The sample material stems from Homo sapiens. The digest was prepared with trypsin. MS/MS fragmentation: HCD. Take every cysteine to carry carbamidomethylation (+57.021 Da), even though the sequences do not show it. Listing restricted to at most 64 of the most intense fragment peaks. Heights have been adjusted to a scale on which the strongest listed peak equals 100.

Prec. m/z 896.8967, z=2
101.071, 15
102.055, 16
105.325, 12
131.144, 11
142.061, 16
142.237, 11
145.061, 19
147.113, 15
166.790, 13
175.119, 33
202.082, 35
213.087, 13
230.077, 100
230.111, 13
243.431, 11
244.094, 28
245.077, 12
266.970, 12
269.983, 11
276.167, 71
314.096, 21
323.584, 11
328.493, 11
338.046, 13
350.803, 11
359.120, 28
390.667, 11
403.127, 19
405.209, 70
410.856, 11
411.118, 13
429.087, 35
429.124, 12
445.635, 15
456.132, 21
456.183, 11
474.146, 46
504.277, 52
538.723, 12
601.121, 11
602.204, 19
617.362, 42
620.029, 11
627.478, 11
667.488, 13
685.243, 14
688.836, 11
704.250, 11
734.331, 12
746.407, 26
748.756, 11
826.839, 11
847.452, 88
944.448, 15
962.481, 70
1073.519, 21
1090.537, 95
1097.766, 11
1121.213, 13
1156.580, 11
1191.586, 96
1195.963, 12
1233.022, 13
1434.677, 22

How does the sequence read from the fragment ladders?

Precursor (2+) at m/z 896.8967: neutral mass 1791.779 Da.

y series (read from the C-terminus; start 19.018, water plus a proton):
y1 175.119: +156.101 = R
y2 276.167: +101.048 = T
y3 405.209: +129.042 = E
y4 504.277: +99.068 = V
y5 617.362: +113.085 = L/I
y6 746.407: +129.045 = E
y7 847.452: +101.045 = T
y8 962.481: +115.029 = D
y9 1090.537: +128.056 = Q
y10 1191.586: +101.049 = T
From the last y ion to the intact peptide (MH+): 601.20 = unidentified residues

Series: b; read from: N-terminus; start: a proton (1.007):
b? 474.146: +473.139 = unidentified residues
b? 602.204: +128.058 = Q

What the steps support is [gap 473.139]QTQDTELVETR; they leave the rest open. Leu and Ile weigh the same, so both are written L.

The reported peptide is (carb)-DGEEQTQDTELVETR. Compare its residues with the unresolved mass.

473.139: (carb)-DGEE, 473.139 by calculation
The whole peptide comes to 1791.776 Da, against 1791.779 measured.

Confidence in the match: 0.99
Fragment ions:
| m/z | ion |
|---|---|
| 1191.586 | y10 |
| 1090.537 | y9 |
| 847.452 | y7 |
| 276.167 | y2 |
| 405.209 | y3 |
| 962.481 | y8 |
| 504.277 | y4 |
| 474.146 | b4 |
| 617.362 | y5 |
| 175.119 | y1 |
| 244.094 | int QD |
| 746.407 | y6 |
| 456.132 | b4-H2O |
| 1073.519 | y9-NH3 |
| 602.204 | b5 |
| 102.055 | Imm-E |
| 101.071 | Imm-Q |
| 685.243 | b6-H2O |
| 230.111 | int QT |